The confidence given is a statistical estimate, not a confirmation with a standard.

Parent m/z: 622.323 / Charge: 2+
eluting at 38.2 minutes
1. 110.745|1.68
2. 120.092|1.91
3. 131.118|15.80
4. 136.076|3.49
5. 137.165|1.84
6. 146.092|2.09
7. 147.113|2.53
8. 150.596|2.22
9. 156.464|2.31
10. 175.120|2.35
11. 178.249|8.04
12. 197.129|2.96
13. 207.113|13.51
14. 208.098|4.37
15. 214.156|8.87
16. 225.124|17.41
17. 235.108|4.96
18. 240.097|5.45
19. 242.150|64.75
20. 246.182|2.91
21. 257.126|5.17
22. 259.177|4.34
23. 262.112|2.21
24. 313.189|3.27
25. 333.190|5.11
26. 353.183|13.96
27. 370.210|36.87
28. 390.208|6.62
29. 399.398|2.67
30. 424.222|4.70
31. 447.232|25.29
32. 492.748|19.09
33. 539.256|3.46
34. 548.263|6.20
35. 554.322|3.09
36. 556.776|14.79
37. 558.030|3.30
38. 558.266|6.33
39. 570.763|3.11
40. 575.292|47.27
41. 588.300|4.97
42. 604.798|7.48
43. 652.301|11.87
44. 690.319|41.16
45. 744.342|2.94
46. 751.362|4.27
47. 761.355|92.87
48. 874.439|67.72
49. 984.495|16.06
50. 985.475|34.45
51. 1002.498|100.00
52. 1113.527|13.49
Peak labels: 175.120 is y1; 333.190 is y3; 390.208 is y4; 447.232 is y5; 575.292 is y6; 690.319 is y7; 761.355 is y8; 874.439 is y9; 1002.498 is y10; 242.150 is b2; 370.210 is b3; 558.266 is y6-NH3; 984.495 is y10-H2O; 985.475 is y10-NH3; 492.748 is y10-H2O 2+; 1113.527 is y11-NH3; 556.776 is y11-H2O 2+; 225.124 is b2-NH3; 353.183 is b3-NH3; 214.156 is a2; 257.126 is int. QQ; 313.189 is int. QLA
Potential peptides:
1) LQQLADQGGTGR (confident, 99%)
Elemental formula: C50H86N18O19 | Calculated monoisotopic mass: 1242.6317 Da | Share of listed intensity explained: 82% | Cleavages seen: 9 of 11 | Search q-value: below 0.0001 | Protein match: Fatty acid synthase (fasn-1, P91871) | Protein's organism: Caenorhabditis elegans

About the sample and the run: The sample derives from Caenorhabditis elegans. Protease for the digest: trypsin. Spectra were acquired by HCD fragmentation; the instrument was Orbitrap Fusion Lumos.